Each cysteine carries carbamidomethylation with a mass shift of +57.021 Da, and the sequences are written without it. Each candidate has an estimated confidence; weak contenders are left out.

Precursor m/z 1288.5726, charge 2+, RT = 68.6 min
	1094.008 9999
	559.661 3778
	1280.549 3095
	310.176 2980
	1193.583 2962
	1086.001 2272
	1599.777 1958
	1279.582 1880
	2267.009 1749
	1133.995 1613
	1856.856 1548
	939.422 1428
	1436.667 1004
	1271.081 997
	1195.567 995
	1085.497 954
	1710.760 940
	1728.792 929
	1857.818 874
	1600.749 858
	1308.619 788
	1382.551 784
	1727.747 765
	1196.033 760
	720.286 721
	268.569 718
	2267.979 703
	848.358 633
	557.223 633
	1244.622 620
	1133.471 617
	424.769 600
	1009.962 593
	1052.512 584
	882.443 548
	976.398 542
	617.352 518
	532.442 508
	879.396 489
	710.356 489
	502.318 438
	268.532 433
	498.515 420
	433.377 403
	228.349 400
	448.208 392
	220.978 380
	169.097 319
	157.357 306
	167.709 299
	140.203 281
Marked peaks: 310.176 [y2] | 710.356 [y5] | 1193.583 [y10] | 1308.619 [y11] | 1436.667 [y12] | 1009.962 [y16^2] | 1094.008 [y18^2] | 557.223 [b6] | 720.286 [b7] | 848.358 [b8] | 976.398 [b9] | 1382.551 [b12] | 1133.471 [b20^2] | 1710.760 [y14-NH3] | 1085.497 [y18-NH3^2] | 1279.582 [precursor-NH3^2] | 169.097 [int(PA)] | 1086.001 [y18-NH3^2 M+1]
Peptide call: GESDPAYQQYQDAANNLREDYK via the M+1 peak
Confidence in the match: 0.90
Could also be: none in contention
Modified residues: none
Explained intensity: 49%
Bonds covered: 10 of 21
Organism: Homo sapiens
Precursor neutral mass: 2575.131 Da (M+1 peak)
Order taken from the database: G1-D4, P5-A6, A13-L17, R18-D20, Y21-K22

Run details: Sample: Homo sapiens. The sample was digested using trypsin. Fragmentation: HCD.